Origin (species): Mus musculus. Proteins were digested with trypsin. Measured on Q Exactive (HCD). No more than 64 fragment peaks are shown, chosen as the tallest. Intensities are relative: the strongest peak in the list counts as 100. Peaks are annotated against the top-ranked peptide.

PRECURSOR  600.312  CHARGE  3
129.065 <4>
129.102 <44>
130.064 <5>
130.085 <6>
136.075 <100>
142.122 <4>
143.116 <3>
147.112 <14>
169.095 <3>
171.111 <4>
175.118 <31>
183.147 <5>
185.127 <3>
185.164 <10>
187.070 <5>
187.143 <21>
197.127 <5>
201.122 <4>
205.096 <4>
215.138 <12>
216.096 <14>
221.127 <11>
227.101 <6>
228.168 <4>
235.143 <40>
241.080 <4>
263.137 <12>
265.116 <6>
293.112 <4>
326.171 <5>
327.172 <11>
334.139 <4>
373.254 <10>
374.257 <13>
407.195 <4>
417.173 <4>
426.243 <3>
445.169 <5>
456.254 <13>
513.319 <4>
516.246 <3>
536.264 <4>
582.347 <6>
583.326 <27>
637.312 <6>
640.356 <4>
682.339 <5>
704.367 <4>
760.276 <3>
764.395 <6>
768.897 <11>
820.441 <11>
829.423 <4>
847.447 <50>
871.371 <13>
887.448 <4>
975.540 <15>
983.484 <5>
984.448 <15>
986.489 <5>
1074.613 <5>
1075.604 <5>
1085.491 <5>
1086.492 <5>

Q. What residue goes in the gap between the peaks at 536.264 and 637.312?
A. The step is 101.048; threonine (T) has residue mass 101.048 and matches it.

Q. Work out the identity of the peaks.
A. 147.112 (y1 +K); 536.264 (y5); 637.312 (y6 +T); 847.447 (y8 +PL); 975.540 (y9 +K); 1074.613 (y10 +V); 704.367 (y13++ +EGF); 768.897 (y14++ +E); 263.137 (b2 +VY); 129.102 (y1-H2O); 130.085 (y1-NH3); 235.143 (a2); 334.139 (internal-EGF); 136.075 (immonium Y)

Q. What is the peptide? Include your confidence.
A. VYEEGFVKPLTTSSNK
Confidence: 99%

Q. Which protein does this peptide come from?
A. Tyrosine-protein phosphatase non-receptor type 4 (Ptpn4, Q9WU22), residues 911 to 926.

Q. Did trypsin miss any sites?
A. No missed cleavages.

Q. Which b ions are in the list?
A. b2.

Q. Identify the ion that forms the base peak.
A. The peak at m/z 136.075 is assigned to immonium Y, which represents the immonium ion of tyrosine.